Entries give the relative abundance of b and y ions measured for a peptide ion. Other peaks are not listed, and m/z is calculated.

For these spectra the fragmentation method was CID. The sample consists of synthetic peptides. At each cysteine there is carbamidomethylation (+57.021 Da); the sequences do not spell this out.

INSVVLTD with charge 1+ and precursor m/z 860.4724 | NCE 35
• 315.1663 (int. 45) b3
• 414.2347 (int. 134) b4
• 447.2449 (int. 179) y4
• 513.3031 (int. 851) b5
• 546.3134 (int. 90) y5
• 626.3872 (int. 1000) b6
• 633.3454 (int. 104) y6
• 727.4349 (int. 612) b7
• 747.3883 (int. 149) y7

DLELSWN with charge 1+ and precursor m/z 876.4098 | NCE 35
• 319.1401 (int. 29) y2
• 358.1609 (int. 72) b3
• 406.1721 (int. 101) y3
• 471.2449 (int. 130) b4
• 519.2562 (int. 159) y4
• 558.2770 (int. 464) b5
• 648.2988 (int. 116) y5
• 744.3563 (int. 1000) b6
• 761.3828 (int. 43) y6

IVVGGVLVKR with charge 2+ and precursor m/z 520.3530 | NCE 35
• 175.1190 (int. 50) y1
• 213.1598 (int. 190) b2
• 303.2139 (int. 40) y2
• 312.2282 (int. 30) b3
• 336.2318 (int. 30) y6 2+
• 364.7425 (int. 110) y7 2+
• 369.2496 (int. 20) b4
• 402.2823 (int. 60) y3
• 414.2767 (int. 1000) y8 2+
• 426.2711 (int. 50) b5
• 433.2971 (int. 10) b9 2+
• 463.8109 (int. 210) y9 2+
• 515.3664 (int. 90) y4
• 525.3395 (int. 10) b6
• 614.4348 (int. 30) y5
• 638.4236 (int. 30) b7
• 671.4563 (int. 110) y6
• 728.4777 (int. 370) y7
• 737.4920 (int. 20) b8
• 827.5461 (int. 540) y8

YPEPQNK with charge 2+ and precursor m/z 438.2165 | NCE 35
• 147.1128 (int. 40) y1
• 243.6372 (int. 30) y4 2+
• 261.1557 (int. 180) y2
• 356.6848 (int. 1000) y6 2+
• 389.2143 (int. 90) y3
• 390.1660 (int. 250) b3
• 486.2671 (int. 440) y4
• 487.2187 (int. 100) b4
• 615.3097 (int. 400) y5
• 712.3624 (int. 190) y6
• 729.3203 (int. 50) b6

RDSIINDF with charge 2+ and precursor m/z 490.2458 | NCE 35
• 166.0863 (int. 300) y1
• 272.1353 (int. 10) b2
• 281.1132 (int. 360) y2
• 293.1714 (int. 20) b5 2+
• 350.1928 (int. 20) b6 2+
• 359.1674 (int. 20) b3
• 395.1561 (int. 490) y3
• 407.7063 (int. 340) b7 2+
• 472.2514 (int. 750) b4
• 508.2402 (int. 260) y4
• 585.3355 (int. 1000) b5
• 621.3243 (int. 20) y5
• 699.3784 (int. 490) b6
• 814.4053 (int. 820) b7

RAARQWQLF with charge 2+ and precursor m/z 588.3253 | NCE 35
• 166.0863 (int. 30) y1
• 228.1455 (int. 50) b2
• 279.1703 (int. 150) y2
• 292.1748 (int. 80) b5 2+
• 299.1826 (int. 60) b3
• 385.2144 (int. 140) b6 2+
• 407.2289 (int. 30) y3
• 439.2376 (int. 50) y6 2+
• 449.2437 (int. 450) b7 2+
• 455.2837 (int. 120) b4
• 474.7561 (int. 30) y7 2+
• 505.7858 (int. 1000) b8 2+
• 510.2747 (int. 20) y8 2+
• 583.3423 (int. 10) b5
• 721.3668 (int. 30) y5
• 769.4216 (int. 60) b6
• 877.4679 (int. 20) y6
• 897.4802 (int. 60) b7
• 948.5050 (int. 90) y7
• 1010.5643 (int. 80) b8
• 1019.5421 (int. 190) y8

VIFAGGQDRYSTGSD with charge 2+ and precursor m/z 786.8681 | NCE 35
• 278.0983 (int. 40) y3
• 360.2282 (int. 130) b3
• 379.1460 (int. 120) y4
• 431.2653 (int. 110) b4
• 466.1780 (int. 150) y5
• 488.2867 (int. 70) b5
• 514.7176 (int. 20) y9 2+
• 545.3082 (int. 40) b6
• 554.2827 (int. 40) b10 2+
• 571.7391 (int. 40) y11 2+
• 597.7988 (int. 60) b11 2+
• 607.2576 (int. 60) y12 2+
• 629.2413 (int. 140) y6
• 648.3226 (int. 100) b12 2+
• 673.3668 (int. 120) b7
• 676.8333 (int. 130) b13 2+
• 680.7918 (int. 1000) y13 2+
• 720.3493 (int. 580) b14 2+
• 737.3339 (int. 60) y14 2+
• 900.3694 (int. 160) y8
• 944.4948 (int. 180) b9
• 1028.4280 (int. 70) y9
• 1085.4495 (int. 230) y10
• 1107.5582 (int. 400) b10
• 1142.4708 (int. 420) y11
• 1194.5902 (int. 450) b11
• 1213.5079 (int. 240) y12
• 1295.6378 (int. 220) b12
• 1352.6593 (int. 50) b13
• 1360.5764 (int. 160) y13

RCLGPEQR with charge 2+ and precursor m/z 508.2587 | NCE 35
• 175.1190 (int. 82) y1
• 303.1775 (int. 794) y2
• 317.1390 (int. 31) b2
• 357.1736 (int. 21) b6 2+
• 421.2029 (int. 10) b7 2+
• 430.2231 (int. 124) b3
• 487.2446 (int. 186) b4
• 529.2729 (int. 21) y4
• 584.2973 (int. 41) b5
• 586.2944 (int. 82) y5
• 699.3784 (int. 82) y6
• 713.3399 (int. 1000) b6
• 841.3985 (int. 134) b7
• 859.4091 (int. 144) y7

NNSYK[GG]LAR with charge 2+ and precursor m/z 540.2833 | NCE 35
• 175.1190 (int. 350) y1
• 229.0931 (int. 360) b2
• 246.1561 (int. 390) y2
• 316.1252 (int. 320) b3
• 359.2401 (int. 440) y3
• 361.1668 (int. 40) b5 2+
• 382.7243 (int. 120) y5 2+
• 417.7089 (int. 140) b6 2+
• 426.2403 (int. 370) y6 2+
• 453.2274 (int. 140) b7 2+
• 479.1885 (int. 340) b4
• 483.2618 (int. 930) y7 2+
• 601.3780 (int. 550) y4
• 721.3264 (int. 130) b5
• 764.4413 (int. 1000) y5
• 834.4105 (int. 370) b6
• 851.4734 (int. 570) y6
• 905.4476 (int. 280) b7
• 965.5163 (int. 50) y7

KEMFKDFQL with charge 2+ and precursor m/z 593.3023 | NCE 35
• 258.1448 (int. 130) b2
• 260.1605 (int. 80) y2
• 389.1853 (int. 270) b3
• 390.1915 (int. 90) b6 2+
• 407.2289 (int. 160) y3
• 463.7257 (int. 90) b7 2+
• 522.2559 (int. 50) y4
• 527.7549 (int. 610) b8 2+
• 529.2548 (int. 70) y8 2+
• 536.2537 (int. 1000) b4
• 650.3508 (int. 250) y5
• 664.3487 (int. 320) b5
• 779.3756 (int. 350) b6
• 797.4192 (int. 430) y6
• 926.4440 (int. 300) b7
• 928.4597 (int. 790) y7
• 1054.5027 (int. 30) b8
• 1057.5023 (int. 930) y8